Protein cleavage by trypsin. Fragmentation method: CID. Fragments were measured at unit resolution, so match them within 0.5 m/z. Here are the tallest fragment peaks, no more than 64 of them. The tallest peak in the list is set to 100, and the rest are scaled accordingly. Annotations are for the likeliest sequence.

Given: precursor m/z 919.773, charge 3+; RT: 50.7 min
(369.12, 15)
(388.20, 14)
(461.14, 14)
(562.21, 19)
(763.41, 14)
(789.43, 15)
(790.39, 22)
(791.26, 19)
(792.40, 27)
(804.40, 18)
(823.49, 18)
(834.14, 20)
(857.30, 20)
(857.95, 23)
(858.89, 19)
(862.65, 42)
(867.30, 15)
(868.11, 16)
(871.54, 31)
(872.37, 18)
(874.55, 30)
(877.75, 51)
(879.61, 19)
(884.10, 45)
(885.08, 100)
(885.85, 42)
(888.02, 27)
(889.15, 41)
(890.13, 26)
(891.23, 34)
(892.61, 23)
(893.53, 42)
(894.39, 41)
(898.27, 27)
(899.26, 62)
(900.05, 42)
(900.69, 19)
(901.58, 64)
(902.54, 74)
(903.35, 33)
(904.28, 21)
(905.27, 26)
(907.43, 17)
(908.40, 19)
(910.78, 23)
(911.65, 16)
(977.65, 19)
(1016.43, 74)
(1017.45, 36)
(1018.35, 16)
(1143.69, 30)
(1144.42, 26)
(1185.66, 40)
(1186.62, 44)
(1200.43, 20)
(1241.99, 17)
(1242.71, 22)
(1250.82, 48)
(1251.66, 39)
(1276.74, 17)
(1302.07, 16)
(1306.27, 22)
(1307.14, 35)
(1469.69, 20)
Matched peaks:
388.20  y3
804.40  y7
1016.43  y9
1143.69  y20++
1200.43  y21++
1250.82  y22++
834.14  y22+++
868.11  y23+++
871.54  b15++
977.65  b17++
1185.66  b21++
1306.27  b23++
862.65  b15-H2O++
1017.45  y9 isotope
Possible sequences: {"[Carbamidomethyl]-VTTLGETAERLC[Carbamidomethyl]ESHPDATEDLQK": 0.35}